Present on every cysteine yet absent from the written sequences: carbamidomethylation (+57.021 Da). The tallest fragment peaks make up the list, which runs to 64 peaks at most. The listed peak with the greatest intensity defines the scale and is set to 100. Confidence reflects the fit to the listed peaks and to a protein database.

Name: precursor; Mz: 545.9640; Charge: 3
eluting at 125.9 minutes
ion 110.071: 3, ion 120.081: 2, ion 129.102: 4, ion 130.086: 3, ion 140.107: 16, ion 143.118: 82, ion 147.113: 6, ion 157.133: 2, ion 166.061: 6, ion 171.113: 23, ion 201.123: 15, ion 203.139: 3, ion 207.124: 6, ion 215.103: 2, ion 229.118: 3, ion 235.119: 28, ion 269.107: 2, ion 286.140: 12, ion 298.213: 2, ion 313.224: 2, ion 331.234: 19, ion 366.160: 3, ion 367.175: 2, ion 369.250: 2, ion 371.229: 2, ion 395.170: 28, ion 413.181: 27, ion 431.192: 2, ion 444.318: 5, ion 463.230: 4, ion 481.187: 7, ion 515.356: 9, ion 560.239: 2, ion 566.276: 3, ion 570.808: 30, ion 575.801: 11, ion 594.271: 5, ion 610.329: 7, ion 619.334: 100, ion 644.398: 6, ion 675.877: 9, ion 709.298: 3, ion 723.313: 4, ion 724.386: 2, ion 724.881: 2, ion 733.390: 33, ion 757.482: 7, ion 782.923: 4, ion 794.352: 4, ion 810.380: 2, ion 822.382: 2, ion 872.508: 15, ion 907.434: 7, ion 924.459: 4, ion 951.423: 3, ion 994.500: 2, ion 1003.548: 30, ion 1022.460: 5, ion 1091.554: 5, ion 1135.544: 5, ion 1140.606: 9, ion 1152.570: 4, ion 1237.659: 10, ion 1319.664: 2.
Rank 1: AVDIPHMDIEALK[+56.0262]K, high, 90%
PTMs: propionylation on K13
Chemical formula: C73H122N18O22S
Precursor mass error: -0.0 ppm
Intensity explained: 77%
Bonds covered: 13 of 13
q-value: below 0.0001
Protein: Large ribosomal subunit protein uL1 (RPL10A, P62906)
Location: 79-92
Observed mass: 1634.870 Da
Order taken from the database: none
What each peak is:
ion 110.071: 3 imm. H, ion 120.081: 2 unassigned, ion 129.102: 4 y1-H2O, ion 130.086: 3 y1-NH3, ion 140.107: 16 unassigned, ion 143.118: 82 a2, ion 147.113: 6 y1, ion 157.133: 2 unassigned, ion 166.061: 6 unassigned, ion 171.113: 23 b2, ion 201.123: 15 internal DI-CO, ion 203.139: 3 unassigned, ion 207.124: 6 internal PH-CO, ion 215.103: 2 internal VD, ion 229.118: 3 internal DI, ion 235.119: 28 internal PH, ion 269.107: 2 internal HM, ion 286.140: 12 b3, ion 298.213: 2 internal LK[+56.0262], ion 313.224: 2 y2-H2O, ion 331.234: 19 y2, ion 366.160: 3 internal PHM, ion 367.175: 2 unassigned, ion 369.250: 2 internal ALK[+56.0262], ion 371.229: 2 unassigned, ion 395.170: 28 unassigned, ion 413.181: 27 unassigned, ion 431.192: 2 unassigned, ion 444.318: 5 y3, ion 463.230: 4 internal DIPH, ion 481.187: 7 internal PHMD, ion 515.356: 9 y4, ion 560.239: 2 unassigned, ion 566.276: 3 unassigned, ion 570.808: 30 y9^2+, ion 575.801: 11 unassigned, ion 594.271: 5 internal PHMDI, ion 610.329: 7 y10-H2O^2+, ion 619.334: 100 y10^2+, ion 644.398: 6 y5, ion 675.877: 9 y11^2+, ion 709.298: 3 unassigned, ion 723.313: 4 internal PHMDIE, ion 724.386: 2 y12-H2O^2+, ion 724.881: 2 y12-NH3^2+, ion 733.390: 33 y12^2+, ion 757.482: 7 y6, ion 782.923: 4 y13^2+, ion 794.352: 4 unassigned, ion 810.380: 2 unassigned, ion 822.382: 2 unassigned, ion 872.508: 15 y7, ion 907.434: 7 unassigned, ion 924.459: 4 unassigned, ion 951.423: 3 unassigned, ion 994.500: 2 unassigned, ion 1003.548: 30 y8, ion 1022.460: 5 unassigned, ion 1091.554: 5 unassigned, ion 1135.544: 5 unassigned, ion 1140.606: 9 y9, ion 1152.570: 4 unassigned, ion 1237.659: 10 y10, ion 1319.664: 2 unassigned.

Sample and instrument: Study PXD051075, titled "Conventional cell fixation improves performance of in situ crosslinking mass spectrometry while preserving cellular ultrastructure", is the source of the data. Species listed for the study: Escherichia coli and Homo sapiens. Recorded for this sample: strain: A549; material: cells; treatment: 4% formaldehyde fixation; dose: 1 mM labeling reagent; time: 30 min labeling; medium: Ham's F-12K with 10% FBS. Digestion was done with trypsin. Spectra were recorded on Orbitrap Eclipse using HCD fragmentation.